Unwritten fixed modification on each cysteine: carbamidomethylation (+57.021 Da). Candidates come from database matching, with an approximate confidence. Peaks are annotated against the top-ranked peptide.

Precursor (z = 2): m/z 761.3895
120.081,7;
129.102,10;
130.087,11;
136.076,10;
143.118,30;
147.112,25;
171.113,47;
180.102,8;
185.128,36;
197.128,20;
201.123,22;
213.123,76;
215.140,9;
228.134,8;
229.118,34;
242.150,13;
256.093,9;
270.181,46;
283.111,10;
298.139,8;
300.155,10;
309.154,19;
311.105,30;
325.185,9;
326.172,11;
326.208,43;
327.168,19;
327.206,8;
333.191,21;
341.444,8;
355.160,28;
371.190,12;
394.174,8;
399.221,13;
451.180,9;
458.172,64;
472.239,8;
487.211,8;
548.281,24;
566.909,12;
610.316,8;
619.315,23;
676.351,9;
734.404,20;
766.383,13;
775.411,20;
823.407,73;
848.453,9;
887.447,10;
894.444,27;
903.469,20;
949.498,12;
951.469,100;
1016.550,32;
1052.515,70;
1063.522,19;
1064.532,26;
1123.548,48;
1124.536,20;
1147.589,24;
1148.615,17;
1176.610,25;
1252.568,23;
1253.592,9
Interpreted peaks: y(1) +K (147.112) | y(2) +W (333.191) | y(4) +NT (548.281) | y(5) +A (619.315) | y(6) +F (766.383) | y(7) +G (823.407) | y(8) +A (894.444) | y(9) +G (951.469) | y(10) +T (1052.515) | y(11) +A (1123.548) | b(2) +GL (171.113) | b(3) +V (270.181) | b(4) +E (399.221) | y(1)-H2O (129.102) | y(1)-NH3 (130.087) | b(7)-H2O (610.316) | a(2) (143.118) | int VE-CO (201.123) | int VE (229.118) | int VEA (300.155) | immonium F (120.081)
Call: GLVEATGAGFANTWK [0.99]
Chemical formula: C69H104N18O21 | Monoisotopic mass: 1520.7623 Da | Precursor error: +1.4 ppm | Bonds covered: 12 of 14 | Protein match: Mucin-2 (MUC2, Q02817) | Location: 544-558 | Species: Homo sapiens | Order taken from the database: G1-L2, N12-T13

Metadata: The sample originates from Homo sapiens. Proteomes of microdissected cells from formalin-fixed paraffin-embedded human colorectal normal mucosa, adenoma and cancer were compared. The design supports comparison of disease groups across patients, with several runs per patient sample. Recorded for this sample: material: colorectal tissue, microdissected cells (FFPE); clinical group: normal mucosa. Precursors were fragmented using HCD.